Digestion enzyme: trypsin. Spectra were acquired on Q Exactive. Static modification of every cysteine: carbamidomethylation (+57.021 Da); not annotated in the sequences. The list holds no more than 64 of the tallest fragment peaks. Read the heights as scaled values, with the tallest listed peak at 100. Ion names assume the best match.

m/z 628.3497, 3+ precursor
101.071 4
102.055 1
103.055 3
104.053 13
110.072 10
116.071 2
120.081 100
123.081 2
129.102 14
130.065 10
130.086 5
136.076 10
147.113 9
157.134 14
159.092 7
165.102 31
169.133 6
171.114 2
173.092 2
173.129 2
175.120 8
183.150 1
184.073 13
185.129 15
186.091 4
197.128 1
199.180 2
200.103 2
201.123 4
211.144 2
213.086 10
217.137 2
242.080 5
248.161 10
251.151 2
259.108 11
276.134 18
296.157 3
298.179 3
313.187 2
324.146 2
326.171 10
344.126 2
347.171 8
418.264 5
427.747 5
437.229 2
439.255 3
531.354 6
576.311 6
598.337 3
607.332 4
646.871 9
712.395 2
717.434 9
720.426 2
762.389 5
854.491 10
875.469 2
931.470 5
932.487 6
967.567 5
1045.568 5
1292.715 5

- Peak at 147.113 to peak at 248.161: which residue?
  The gap amounts to 101.048; the matching residue is threonine (T) at residue mass 101.048.

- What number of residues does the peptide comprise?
  Residues: 16.

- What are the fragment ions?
  y(1) +K (147.113), y(2) +T (248.161), y(4) +GI (418.264), y(5) +L (531.354), y(6) +W (717.434), y(7) +H (854.491), y(7)^2+ (427.747), y(8) +L (967.567), y(10)^2+ +DI (598.337), y(11) +P (1292.715), y(11)^2+ (646.871), y(12)^2+ +M (712.395), b(2) +FQ (276.134), b(3) +A (347.171), y(1)-18 (129.102), y(1)-17 (130.086), y(2)-17^2+ (116.071), y(4)-17^2+ (201.123), b(2)-17 (259.108), AL-28 internal (157.134), LG internal (171.114), AL internal (185.129), QA internal (200.103), PD internal (213.086), LH internal (251.151), QAL internal (313.187), HW internal (324.146), PDI internal (326.171), MPD internal (344.126), LHW internal (437.229), PDIL internal (439.255), PDILH internal (576.311), PDILHW internal (762.389), Q immonium (101.071), M immonium (104.053), H immonium (110.072), F immonium (120.081), W immonium (159.092)

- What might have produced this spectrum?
  FQALMPDILHWLGITK
Posterior probability: 99%

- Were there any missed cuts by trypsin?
  Missed sites: 0.

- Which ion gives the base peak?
  m/z 120.081 = F immonium; the immonium ion of phenylalanine.

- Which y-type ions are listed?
  y1, y2, y4, y5, y6, y7, y8, y10, y11 and y12.